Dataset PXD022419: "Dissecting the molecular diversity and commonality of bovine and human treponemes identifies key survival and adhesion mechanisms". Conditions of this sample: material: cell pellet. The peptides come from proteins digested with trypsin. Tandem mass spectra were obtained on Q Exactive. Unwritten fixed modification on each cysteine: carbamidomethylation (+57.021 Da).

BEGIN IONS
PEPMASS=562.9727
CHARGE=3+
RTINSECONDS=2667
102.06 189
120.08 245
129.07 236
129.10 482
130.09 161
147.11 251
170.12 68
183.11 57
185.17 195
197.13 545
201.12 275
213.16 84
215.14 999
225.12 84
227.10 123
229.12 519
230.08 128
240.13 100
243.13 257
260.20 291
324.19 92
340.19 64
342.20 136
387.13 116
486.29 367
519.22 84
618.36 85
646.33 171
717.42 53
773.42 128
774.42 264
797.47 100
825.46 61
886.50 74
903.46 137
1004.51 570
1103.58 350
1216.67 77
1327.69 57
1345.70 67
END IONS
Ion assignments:
ion	m/z
a1	102.06
y1-H2O	129.10
y1-NH3	130.09
y1	147.11
VT-H2O internal	183.11
IV-CO internal	185.17
VT internal	201.12
IV internal	213.16
a2	215.14
b2-H2O	225.12
PE internal	227.10
VE internal	229.12
b2	243.13
y2	260.20
b3-H2O	324.19
PEI internal	340.19
b3	342.20
CPE internal	387.13
y4	486.29
TEKC internal	519.22
y5	646.33
y6	774.42
y7	903.46
y8	1004.51
y9	1103.58
y10	1216.67
y11-H2O	1327.69
y11	1345.70
Candidate: EIVEIVTEKCPEIK
Confidence in the match: very strong
Mods: only the fixed ones; Formula: C74H127N17O25S; Calculated mass: 1685.8910 Da; Mass error: +3.1 ppm; Intensity explained: 78%; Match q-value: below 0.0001; Precursor neutral mass: 1685.896 Da; Order taken from the database: E1-I2, P11-E12